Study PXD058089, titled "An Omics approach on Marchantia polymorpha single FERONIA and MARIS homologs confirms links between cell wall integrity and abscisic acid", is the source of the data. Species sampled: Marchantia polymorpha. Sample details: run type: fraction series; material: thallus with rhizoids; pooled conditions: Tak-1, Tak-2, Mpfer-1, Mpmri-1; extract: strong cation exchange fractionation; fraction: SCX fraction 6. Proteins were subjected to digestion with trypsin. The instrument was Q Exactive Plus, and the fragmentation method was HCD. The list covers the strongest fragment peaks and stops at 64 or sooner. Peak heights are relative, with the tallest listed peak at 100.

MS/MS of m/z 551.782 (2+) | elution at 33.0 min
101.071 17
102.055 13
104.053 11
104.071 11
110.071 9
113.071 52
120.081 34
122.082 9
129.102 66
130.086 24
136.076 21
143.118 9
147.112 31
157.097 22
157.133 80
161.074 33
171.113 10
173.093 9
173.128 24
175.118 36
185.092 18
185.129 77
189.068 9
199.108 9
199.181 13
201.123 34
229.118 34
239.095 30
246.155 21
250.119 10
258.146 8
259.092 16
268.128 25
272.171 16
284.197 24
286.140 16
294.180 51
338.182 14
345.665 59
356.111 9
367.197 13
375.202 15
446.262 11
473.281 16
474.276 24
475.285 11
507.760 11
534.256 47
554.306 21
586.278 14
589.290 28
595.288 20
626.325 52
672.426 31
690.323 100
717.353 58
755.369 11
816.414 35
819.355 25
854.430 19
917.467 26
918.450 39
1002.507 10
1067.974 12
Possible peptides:
1) SPTVQDVEAR via the M+1 peak: 90%
2) AIVEPAM(+15.99)AER: 5%
PTMs: none
Monoisotopic mass: 1100.5462 Da
Matched intensity: 22%
Assigned peaks, assuming the first: 101.071 -> immonium Q; 102.055 -> immonium E; 157.097 -> a2; 175.118 -> y1; 185.092 -> b2; 246.155 -> y2; 258.146 -> a3; 268.128 -> b3-18; 286.140 -> b3; 367.197 -> b4-18; 375.202 -> y3; 507.760 -> y9^2; 589.290 -> y5; 717.353 -> y6; 816.414 -> y7; 917.467 -> y8